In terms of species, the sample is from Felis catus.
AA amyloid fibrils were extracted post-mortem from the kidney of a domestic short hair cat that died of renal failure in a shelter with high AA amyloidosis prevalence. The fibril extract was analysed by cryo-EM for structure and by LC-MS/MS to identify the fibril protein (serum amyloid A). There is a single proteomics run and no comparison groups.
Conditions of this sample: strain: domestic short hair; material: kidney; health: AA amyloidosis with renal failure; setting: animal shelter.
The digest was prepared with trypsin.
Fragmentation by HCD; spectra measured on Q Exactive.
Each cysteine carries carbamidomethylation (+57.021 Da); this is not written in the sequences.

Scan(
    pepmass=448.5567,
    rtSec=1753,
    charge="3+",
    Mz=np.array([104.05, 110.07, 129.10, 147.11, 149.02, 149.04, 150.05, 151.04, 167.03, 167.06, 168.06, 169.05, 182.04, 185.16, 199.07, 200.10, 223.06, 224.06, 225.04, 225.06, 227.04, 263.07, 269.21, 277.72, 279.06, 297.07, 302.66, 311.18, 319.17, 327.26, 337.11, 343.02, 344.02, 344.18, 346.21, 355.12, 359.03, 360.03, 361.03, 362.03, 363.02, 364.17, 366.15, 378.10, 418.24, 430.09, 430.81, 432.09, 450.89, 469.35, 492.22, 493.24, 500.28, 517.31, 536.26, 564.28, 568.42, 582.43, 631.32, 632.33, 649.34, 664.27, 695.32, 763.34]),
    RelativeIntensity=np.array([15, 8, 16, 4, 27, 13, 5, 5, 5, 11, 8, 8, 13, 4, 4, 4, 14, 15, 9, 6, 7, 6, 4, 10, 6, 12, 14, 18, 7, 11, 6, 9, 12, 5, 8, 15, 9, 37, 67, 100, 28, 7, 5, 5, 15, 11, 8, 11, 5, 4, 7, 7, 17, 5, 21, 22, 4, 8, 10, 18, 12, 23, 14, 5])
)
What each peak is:
104.05: imm M
110.07: imm H
129.10: y1-H2O
147.11: y1
346.21: y3
493.24: y4
500.28: y5-CH4SO
536.26: b5
564.28: y5
631.32: y6-CH4SO
649.34: b6
695.32: y6
Ranking:
1. VAHNNLMAM[Oxidation]AQK (0.99)
Precursor mass error: -0.2 ppm
Share of listed intensity explained: 18%
Backbone bonds with an ion: 6 of 11
Measured neutral mass: 1342.648 Da
Stretches of unproven order: V1-N5, A10-Q11